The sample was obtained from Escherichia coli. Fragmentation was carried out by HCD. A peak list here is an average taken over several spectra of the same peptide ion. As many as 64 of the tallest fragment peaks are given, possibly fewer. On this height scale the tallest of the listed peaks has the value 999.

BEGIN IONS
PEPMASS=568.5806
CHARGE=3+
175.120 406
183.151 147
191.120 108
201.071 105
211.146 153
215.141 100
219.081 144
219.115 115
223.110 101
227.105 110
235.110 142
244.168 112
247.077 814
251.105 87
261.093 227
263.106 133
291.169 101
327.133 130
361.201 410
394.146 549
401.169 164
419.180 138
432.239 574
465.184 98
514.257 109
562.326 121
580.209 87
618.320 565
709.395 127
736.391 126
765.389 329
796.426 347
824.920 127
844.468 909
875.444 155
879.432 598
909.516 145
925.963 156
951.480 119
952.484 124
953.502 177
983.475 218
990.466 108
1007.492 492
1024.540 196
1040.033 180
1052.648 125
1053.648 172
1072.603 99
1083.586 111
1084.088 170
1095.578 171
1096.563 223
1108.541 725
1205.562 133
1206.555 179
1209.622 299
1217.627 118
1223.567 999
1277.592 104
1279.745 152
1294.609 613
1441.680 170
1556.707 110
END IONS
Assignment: M[Oxidation]DFADTQNFWAWR (99%)
Modifications: oxidation on M1
Calculated mass: 1702.7198 Da
From protein: Succinyl-diaminopimelate desuccinylase (dapE, P0AED7)
Location: 43-55
Residues whose order the peaks leave open: none
Fragment assignments: 1223.567 is y_9, 1108.541 is y_8, 1294.609 is y_10, 879.432 is y_6, 432.239 is y_3, 618.320 is y_4, 1007.492 is y_7, 361.201 is y_2, 175.120 is y_1, 765.389 is y_5, 1206.555 is y_9-H2O M+1, 1441.680 is y_11, 235.110 is int DF-CO, 263.106 is int DF, 1205.562 is y_9-H2O, 219.115 is int FA, 1556.707 is y_12, 191.120 is int FA-CO, 990.466 is y_7-NH3